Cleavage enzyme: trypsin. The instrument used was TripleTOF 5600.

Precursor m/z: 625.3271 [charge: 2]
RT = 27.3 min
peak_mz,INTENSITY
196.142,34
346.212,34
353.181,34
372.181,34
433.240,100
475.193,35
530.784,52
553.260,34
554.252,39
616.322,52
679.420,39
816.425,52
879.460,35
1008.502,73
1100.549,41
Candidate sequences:
- QLEEAFVSAQK [90%]
Elemental formula: C55H88N14O19
Calculated monoisotopic mass: 1248.6350 Da
Error: +3.7 ppm
Backbone bonds with an ion: 4 of 10
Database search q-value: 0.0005
Taxon: Escherichia coli
Order not shown by the fragments: Q1-L2, E4-V7, A9-K11
Peak assignments: 346.212 y(3) | 353.181 b(3)-H2O | 433.240 y(4) | 553.260 b(5)-H2O | 554.252 b(5)-NH3 | 616.322 p-H2O^2 | 879.460 y(8) | 1008.502 y(9)